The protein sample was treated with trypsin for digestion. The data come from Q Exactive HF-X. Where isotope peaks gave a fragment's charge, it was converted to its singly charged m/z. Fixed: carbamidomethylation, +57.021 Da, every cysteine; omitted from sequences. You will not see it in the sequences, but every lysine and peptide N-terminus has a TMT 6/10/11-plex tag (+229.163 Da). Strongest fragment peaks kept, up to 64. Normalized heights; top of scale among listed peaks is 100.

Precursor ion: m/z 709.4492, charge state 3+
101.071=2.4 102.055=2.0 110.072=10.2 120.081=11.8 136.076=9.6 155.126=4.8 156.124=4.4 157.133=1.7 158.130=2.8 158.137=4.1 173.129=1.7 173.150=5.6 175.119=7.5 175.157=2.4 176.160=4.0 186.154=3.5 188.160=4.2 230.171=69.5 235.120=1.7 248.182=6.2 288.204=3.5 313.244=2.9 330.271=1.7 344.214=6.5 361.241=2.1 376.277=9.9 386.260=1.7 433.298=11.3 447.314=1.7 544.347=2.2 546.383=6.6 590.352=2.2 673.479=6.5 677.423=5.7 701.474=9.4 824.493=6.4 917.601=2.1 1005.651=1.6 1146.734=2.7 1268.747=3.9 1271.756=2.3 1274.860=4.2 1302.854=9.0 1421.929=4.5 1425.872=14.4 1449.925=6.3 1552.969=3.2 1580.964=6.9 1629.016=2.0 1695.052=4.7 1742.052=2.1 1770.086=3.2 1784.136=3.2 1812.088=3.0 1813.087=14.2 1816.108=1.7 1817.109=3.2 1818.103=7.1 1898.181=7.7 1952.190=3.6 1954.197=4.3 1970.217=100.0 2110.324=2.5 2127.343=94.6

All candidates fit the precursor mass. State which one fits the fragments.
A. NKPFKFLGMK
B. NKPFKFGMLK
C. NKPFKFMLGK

Answer: C, NKPFKFMLGK. Matched fragment ions of the b and y series: 8 for A, 8 for B and 11 for C.

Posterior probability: 0.99
Ions assigned:
230.171 → cleaved tag
1425.872 → y8
120.081 → imm. F
433.298 → y2
376.277 → y1
701.474 → b2
1302.854 → b5
1580.964 → b7
546.383 → y3
344.214 → b1
673.479 → a2
824.493 → y5
1449.925 → b6
677.423 → y4
1421.929 → a6
1274.860 → a5
1552.969 → a7